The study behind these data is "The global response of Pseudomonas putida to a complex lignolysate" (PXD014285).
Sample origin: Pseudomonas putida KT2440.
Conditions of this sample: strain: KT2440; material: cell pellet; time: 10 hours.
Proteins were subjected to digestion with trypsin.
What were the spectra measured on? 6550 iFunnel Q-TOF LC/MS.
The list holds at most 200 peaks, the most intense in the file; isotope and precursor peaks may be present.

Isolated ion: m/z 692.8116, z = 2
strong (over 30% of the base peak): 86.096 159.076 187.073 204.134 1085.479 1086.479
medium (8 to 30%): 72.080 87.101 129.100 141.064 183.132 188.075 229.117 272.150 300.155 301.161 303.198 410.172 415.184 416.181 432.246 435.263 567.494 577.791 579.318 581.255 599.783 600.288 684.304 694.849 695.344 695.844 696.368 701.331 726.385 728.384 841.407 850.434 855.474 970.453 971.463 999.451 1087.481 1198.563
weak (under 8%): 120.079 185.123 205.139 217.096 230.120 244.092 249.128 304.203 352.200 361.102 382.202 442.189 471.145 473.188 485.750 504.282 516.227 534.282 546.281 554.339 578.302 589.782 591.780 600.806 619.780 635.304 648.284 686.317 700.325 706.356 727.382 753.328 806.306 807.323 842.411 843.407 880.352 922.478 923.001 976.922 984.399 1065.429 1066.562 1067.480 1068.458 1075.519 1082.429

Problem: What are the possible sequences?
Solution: DALDEDFFEVGK
Probability: 0.99
Close rivals: none close

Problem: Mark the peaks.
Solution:
ion	m/z
immonium L/I	86.096
b2	187.073
y2	204.134
y9	1085.479
y9 isotope	1086.479
a2	159.076
y10++	599.783
b3	300.155
y8	970.453
y7	841.407
internal LD	229.117
y10++ isotope	600.288
y4	432.246
y8 isotope	971.463
y5	579.318
y9 2nd isotope	1087.481
internal DFF	410.172
b4	415.184
y3	303.198
immonium L/I isotope	87.101
y10	1198.563
b3 isotope	301.161
y6	726.385
precursor-NH3++	684.304
b2 isotope	188.075
immonium V	72.080
immonium F	120.079
y6 isotope	727.382
y9-NH3	1068.458
b9	1082.429
y11++	635.304
internal LD isotope	230.120
y7 isotope	842.411
b7	806.306
internal LDED	473.188
y7 2nd isotope	843.407
y2 isotope	205.139
y9-H2O	1067.480

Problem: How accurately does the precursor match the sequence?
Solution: Against the calculated m/z of 692.8170, the error is -7.8 ppm.

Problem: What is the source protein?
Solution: Glutamine synthetase (glnA, Q88CY3), residues 36 to 47.

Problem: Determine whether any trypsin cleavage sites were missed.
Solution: Zero.

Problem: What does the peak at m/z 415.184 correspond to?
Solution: Ion b4 is the peak at m/z 415.184: the first 4 residues (DALD), charge 1+.